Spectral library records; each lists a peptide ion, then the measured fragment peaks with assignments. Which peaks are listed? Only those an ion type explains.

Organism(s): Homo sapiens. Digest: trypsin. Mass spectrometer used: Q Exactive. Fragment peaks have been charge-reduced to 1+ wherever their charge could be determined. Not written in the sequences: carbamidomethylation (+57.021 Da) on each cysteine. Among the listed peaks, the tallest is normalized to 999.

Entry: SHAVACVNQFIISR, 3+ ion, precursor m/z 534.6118
120.082	999	immonium F
133.044	273	immonium C(cam)
158.094	134	y1-NH3
175.120	599	y1
197.105	46	a2
225.100	324	b2
245.127	141	y2-NH3
262.154	128	y2
296.138	357	b3
358.212	43	y3-NH3
375.238	386	y3
395.207	246	b4
466.244	438	b5
488.323	446	y4
598.284	62	a6
626.276	345	b6
635.396	370	y5
725.339	71	b7
746.429	157	y6-NH3
763.454	139	y6
860.466	54	y7-NH3
877.502	105	y7
Assignment confidence: 99%